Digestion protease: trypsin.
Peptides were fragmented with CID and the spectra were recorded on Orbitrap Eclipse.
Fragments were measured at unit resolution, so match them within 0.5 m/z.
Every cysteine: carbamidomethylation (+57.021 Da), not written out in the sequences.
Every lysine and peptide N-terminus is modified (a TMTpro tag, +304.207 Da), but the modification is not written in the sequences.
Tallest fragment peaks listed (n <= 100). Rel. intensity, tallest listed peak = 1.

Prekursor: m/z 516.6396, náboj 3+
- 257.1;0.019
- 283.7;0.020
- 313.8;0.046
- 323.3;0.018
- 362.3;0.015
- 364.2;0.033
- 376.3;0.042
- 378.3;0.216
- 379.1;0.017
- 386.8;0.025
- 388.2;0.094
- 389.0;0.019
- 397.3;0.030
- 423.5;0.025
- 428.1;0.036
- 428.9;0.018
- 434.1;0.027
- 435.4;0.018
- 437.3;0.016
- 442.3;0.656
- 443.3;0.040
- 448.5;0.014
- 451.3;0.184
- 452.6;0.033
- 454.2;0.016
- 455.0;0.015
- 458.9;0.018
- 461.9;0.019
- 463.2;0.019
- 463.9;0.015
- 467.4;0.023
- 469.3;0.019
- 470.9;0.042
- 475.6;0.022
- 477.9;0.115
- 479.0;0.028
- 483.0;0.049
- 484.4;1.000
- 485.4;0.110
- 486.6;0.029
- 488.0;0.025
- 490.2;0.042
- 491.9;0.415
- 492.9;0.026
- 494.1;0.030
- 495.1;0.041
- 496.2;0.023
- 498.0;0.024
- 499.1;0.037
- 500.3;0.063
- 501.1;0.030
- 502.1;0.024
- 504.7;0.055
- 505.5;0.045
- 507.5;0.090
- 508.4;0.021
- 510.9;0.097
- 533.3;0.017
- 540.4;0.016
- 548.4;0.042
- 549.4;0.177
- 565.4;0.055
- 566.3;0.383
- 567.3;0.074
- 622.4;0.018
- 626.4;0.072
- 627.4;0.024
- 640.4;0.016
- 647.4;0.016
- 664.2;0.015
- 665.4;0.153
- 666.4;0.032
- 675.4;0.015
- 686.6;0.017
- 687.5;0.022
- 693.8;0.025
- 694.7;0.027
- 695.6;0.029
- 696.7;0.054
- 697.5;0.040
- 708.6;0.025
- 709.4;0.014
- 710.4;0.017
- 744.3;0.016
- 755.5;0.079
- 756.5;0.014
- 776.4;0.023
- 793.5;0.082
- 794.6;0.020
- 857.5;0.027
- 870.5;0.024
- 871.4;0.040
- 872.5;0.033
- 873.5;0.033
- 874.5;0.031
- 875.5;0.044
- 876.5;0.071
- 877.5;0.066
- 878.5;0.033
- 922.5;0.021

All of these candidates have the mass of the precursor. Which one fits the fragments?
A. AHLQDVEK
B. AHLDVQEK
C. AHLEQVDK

The answer is AHLEQVDK, option C.

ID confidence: high, 99%
Assigned peaks: b1 (376.3), b4^2 (378.3), y4-H2O^2 (388.2), b5^2 (442.3), y1 (451.3), b6^2 (491.9), precursor-H2O^3 (510.9), b7^2 (549.4), y2 (566.3), y2 iso1 (567.3), b3 (626.4), b3 iso1 (627.4), y3 (665.4), y3 iso1 (666.4), b4 (755.5), b4 iso1 (756.5), y4 (793.5), y4 iso1 (794.6), y5 (922.5)